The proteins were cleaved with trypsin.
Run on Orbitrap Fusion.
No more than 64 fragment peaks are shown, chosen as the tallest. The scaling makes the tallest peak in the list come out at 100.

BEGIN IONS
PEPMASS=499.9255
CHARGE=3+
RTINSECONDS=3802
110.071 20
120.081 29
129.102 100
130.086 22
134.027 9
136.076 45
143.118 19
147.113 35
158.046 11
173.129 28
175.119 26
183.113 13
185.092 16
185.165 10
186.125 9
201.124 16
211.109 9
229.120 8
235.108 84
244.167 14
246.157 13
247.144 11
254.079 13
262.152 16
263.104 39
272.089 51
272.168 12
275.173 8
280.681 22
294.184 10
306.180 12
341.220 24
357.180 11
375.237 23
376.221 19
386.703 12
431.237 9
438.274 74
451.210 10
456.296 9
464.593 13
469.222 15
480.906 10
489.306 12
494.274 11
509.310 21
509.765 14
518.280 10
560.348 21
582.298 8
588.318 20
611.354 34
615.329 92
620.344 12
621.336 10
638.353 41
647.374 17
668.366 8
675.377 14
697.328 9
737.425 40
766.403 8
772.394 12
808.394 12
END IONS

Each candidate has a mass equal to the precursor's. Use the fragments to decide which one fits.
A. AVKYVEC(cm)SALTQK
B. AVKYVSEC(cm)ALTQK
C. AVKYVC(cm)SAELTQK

A, AVKYVEC(cm)SALTQK. Matched b and y ions stand at 8 for A, 6 for B and 5 for C.

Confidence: near certain
Peaks accounted for: {"147.113": "y1", "275.173": "y2", "376.221": "y3", "489.306": "y4", "560.348": "y5", "280.681": "y5²⁺", "647.374": "y6", "808.394": "y7", "469.222": "y8²⁺", "129.102": "y1-H2O", "130.086": "y1-NH3", "272.168": "b5-H2O²⁺", "143.118": "a2", "136.076": "immonium Y"}